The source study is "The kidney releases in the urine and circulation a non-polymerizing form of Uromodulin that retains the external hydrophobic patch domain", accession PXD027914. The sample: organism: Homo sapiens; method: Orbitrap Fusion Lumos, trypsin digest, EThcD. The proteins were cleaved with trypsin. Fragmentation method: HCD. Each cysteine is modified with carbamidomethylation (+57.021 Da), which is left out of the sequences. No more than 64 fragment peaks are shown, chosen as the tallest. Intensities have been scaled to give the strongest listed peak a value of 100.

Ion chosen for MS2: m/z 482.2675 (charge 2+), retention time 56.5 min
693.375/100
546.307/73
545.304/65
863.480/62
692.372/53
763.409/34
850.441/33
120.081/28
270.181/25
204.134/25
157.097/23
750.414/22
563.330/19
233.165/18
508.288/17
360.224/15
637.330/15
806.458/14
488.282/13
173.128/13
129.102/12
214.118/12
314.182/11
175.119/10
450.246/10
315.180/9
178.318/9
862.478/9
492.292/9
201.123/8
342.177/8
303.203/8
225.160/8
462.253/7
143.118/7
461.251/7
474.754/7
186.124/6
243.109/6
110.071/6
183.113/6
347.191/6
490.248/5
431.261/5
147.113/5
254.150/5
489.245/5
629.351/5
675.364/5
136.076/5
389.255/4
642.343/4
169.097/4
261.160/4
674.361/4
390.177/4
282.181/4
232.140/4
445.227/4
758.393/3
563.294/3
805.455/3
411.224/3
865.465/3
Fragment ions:
120.081,Imm-F
173.128,a2
175.119,y1
183.113,b2-H2O
201.123,b2
254.150,b3-H2O
450.246,y3
546.307,y4-NH3
563.330,y4
674.361,y5-H2O
692.372,y5
763.409,y6
850.441,y7
Rank 1: LSAELFQR
Probability: 99%
Elemental formula: C43H70N12O13
Precursor error: +2.0 ppm
Backbone bonds with an ion: 6 of 7
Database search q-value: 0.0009
Measured neutral mass: 962.520 Da
Likely also present: VGLFGGAGVGK, 2+, precursor 481.28. Ions: y1 147.113, b2 157.097, y2 204.134, b3 270.181, y3 303.203, y4 360.224, y5 431.261, y6 488.282, y7 545.304, y9 805.455, y10 862.478